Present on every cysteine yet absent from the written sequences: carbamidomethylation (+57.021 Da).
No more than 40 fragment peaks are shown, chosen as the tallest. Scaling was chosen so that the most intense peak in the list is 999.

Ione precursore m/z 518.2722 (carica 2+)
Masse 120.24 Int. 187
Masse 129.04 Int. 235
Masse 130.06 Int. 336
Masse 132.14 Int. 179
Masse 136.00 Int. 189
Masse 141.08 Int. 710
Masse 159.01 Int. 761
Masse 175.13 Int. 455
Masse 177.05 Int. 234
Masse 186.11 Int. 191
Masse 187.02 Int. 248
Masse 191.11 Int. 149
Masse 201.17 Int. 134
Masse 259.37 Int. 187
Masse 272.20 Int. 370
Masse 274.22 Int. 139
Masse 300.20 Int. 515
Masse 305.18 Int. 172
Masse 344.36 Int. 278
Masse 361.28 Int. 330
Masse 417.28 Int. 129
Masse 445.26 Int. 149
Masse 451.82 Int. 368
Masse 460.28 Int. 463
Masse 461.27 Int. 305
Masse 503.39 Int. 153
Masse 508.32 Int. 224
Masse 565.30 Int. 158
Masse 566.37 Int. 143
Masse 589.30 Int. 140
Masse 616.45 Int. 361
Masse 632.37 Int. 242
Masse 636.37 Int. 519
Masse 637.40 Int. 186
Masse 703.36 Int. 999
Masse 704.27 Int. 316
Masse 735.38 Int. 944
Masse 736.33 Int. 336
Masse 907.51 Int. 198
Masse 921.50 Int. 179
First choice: GAGFSGVVWR, probability 0.99
Calculated mass: 1034.5298 Da
Mass error: +0.1 ppm
Cleavages seen: 7 of 9
Protein's organism: Mycolicibacterium smegmatis
Precursor neutral mass: 1034.530 Da
Stretches of unproven order: G1-A2, G6-V7
Labelled peaks: 175.13 is y(1); 361.28 is y(2); 460.28 is y(3); 616.45 is y(5); 703.36 is y(6); 907.51 is y(8); 129.04 is b(2); 186.11 is b(3); 445.26 is y(8)-H2O(2+); 305.18 is a(4); 120.24 is immonium F; 159.01 is immonium W; 704.27 is y(6)+i

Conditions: The sample derives from Mycolicibacterium smegmatis. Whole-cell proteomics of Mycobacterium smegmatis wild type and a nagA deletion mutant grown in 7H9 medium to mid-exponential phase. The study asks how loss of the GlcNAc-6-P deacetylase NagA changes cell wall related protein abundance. Experimental condition: material: whole cells; medium: Middlebrook 7H9; time: mid-exponential phase (OD600 0.8); genotype: nagA deletion mutant. The digesting enzyme was trypsin. Data were collected on Orbitrap Fusion. Fragments were measured at unit resolution, so match them within 0.5 m/z.